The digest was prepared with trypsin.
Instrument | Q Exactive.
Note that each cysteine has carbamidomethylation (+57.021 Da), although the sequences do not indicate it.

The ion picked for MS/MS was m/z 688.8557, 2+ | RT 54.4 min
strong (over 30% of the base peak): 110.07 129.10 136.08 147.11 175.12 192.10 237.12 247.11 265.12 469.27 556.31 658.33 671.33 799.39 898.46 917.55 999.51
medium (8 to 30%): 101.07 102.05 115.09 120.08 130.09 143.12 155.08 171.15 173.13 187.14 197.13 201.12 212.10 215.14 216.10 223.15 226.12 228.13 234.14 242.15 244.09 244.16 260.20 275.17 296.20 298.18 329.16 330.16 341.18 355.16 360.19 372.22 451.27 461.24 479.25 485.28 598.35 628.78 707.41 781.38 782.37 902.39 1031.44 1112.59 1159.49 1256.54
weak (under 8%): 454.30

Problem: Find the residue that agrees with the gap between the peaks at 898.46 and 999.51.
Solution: The distance between the peaks is 101.05, which fits the residue mass of threonine (T), 101.05.

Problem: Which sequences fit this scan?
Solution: YTLTVQDSPPGAK (prob. 99%)

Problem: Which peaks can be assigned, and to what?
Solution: 136.08 [imm Y]; 469.27 [y5]; 129.10 [y1-H2O]; 799.39 [y8]; 247.11 [b2-H2O]; 999.51 [y10]; 898.46 [y9]; 556.31 [y6]; 237.12 [a2]; 147.11 [y1]; 265.12 [b2]; 671.33 [y7]; 782.37 [y8-NH3]; 360.19 [b3-H2O]; 215.14 [internal TL]; 187.14 [internal TL-CO]; 372.22 [y4]; 130.09 [y1-NH3]; 1112.59 [y11]; 461.24 [b4-H2O]; 101.07 [imm Q]; 201.12 [y2-NH3]; 226.12 [internal PGA]; 197.13 [internal TL-H2O]; 155.08 [internal PG]; 216.10 [internal QD-CO]; 781.38 [y8-H2O]; 228.13 [internal VQ]; 479.25 [b4]; 244.09 [internal QD]; 275.17 [y3]